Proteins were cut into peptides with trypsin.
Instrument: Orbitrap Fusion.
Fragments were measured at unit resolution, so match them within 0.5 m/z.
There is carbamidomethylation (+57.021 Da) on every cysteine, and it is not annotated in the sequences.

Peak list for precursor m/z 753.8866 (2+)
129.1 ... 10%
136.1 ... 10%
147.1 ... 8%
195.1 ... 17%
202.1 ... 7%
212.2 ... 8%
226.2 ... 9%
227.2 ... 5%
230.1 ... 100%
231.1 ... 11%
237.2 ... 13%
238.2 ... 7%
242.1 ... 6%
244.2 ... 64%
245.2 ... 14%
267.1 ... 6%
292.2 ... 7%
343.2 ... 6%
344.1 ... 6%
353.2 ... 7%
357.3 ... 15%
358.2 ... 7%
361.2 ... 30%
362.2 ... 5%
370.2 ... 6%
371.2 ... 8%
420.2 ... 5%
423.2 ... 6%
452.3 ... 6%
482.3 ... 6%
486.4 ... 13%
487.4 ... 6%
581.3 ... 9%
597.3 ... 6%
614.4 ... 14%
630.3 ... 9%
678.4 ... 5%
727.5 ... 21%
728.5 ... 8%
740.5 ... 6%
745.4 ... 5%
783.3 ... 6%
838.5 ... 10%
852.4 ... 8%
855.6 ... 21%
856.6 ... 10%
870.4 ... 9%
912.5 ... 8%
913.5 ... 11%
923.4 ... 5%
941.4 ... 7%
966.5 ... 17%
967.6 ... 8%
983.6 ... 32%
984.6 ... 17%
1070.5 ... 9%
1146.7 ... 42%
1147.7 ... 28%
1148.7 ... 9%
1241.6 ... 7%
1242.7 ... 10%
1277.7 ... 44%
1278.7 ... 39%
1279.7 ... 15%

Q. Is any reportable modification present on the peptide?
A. No reportable modification.

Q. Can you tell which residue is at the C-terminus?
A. Lysine (K)

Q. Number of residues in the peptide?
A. The peptide has 12 residues.

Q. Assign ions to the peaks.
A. 147.1 y1; 244.2 y2; 357.3 y3; 486.4 y4; 614.4 y5; 727.5 y6; 855.6 y7; 983.6 y8; 1146.7 y9; 1277.7 y10; 230.1 b2; 361.2 b3; 129.1 y1-H2O; 226.2 y2-H2O; 597.3 y5-NH3; 838.5 y7-NH3; 966.5 y8-NH3; 212.2 b2-H2O; 343.2 b3-H2O; 344.1 b3-NH3; 202.1 a2; 136.1 Y immonium; 362.2 b3 isotope; 487.4 y4 isotope; 728.5 y6 isotope; 856.6 y7 isotope; 967.6 y8-NH3 isotope; 984.6 y8 isotope; 1147.7 y9 isotope; 1278.7 y10 isotope

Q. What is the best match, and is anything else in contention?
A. TQMYQQLQELPK, probability 0.99

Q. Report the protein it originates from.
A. Large ribosomal subunit protein uL10 (rpl10, A9A578), residues 13 to 24.